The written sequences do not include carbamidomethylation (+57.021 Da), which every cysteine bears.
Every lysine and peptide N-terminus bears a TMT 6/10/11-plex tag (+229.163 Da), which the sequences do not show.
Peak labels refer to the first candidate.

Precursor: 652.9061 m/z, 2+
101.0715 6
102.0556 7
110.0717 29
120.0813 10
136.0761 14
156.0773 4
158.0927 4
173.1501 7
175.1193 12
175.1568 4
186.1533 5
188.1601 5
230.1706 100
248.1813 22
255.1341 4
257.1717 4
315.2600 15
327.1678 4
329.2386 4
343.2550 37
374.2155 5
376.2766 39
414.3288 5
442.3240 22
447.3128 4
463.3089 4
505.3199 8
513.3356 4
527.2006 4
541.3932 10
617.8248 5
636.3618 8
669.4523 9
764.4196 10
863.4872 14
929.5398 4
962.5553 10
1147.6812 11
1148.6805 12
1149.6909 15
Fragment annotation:
230.1706: tag ion
376.2766: y1+
343.2550: b1+
442.3240: b2+
315.2600: a1+
863.4872: y5+
962.5553: y6+
764.4196: y4+
541.3932: b3+
669.4523: b4+
636.3618: y3+
505.3199: y2+
102.0556: E immonium
101.0715: Q immonium
414.3288: a2+
929.5398: b6+
Call: LVVQMEK
Est. probability: 0.99
Calculated monoisotopic mass: 1303.7939 Da | Intensity explained: 61% | Cleavages seen: 6 of 6 | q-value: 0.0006 | Protein's organism: Oreochromis niloticus | Neutral mass: 1303.798 Da

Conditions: This one is from Oreochromis niloticus niloticus. Sample conditions: fraction: 5. Peptides were generated by digestion with trypsin. Note that the data were acquired on Q Exactive with HCD fragmentation.